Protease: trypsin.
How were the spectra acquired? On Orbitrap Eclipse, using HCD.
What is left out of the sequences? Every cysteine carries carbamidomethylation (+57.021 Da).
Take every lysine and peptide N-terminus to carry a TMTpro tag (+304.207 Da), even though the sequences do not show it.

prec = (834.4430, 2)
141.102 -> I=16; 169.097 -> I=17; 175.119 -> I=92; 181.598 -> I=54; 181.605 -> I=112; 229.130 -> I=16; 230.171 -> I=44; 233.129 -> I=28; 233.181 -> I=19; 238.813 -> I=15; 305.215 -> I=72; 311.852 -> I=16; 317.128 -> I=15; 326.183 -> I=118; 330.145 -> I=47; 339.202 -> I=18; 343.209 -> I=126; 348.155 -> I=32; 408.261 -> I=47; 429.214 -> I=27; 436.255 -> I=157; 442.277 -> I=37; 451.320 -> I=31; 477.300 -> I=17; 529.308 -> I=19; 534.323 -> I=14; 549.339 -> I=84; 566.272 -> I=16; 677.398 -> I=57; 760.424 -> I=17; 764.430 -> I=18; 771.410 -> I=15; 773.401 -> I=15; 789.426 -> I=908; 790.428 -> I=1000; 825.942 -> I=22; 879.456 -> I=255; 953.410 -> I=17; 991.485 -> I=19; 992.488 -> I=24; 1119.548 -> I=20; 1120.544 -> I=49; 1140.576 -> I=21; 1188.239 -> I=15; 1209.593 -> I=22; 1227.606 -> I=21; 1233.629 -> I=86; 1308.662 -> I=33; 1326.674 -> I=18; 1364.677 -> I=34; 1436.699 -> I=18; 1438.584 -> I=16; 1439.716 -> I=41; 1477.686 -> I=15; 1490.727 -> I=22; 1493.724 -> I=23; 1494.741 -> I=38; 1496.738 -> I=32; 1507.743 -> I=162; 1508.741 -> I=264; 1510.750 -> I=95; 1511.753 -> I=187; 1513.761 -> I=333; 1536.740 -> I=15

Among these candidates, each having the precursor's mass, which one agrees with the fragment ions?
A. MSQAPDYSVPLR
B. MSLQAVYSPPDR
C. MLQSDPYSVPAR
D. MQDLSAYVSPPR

C, MLQSDPYSVPAR.

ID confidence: 99%
Explained peaks:
175.119 → y1
229.130 → y2-NH3
305.215 → tag ion
326.183 → y3-NH3
330.145 → int. PYS-H2O
343.209 → y3
348.155 → int. PYS
408.261 → a1
436.255 → b1
442.277 → y4
529.308 → y5
549.339 → b2
677.398 → b3
764.430 → b4
771.410 → y7-H2O
789.426 → y7
879.456 → b5
991.485 → y9
992.488 → y9+i
1119.548 → y10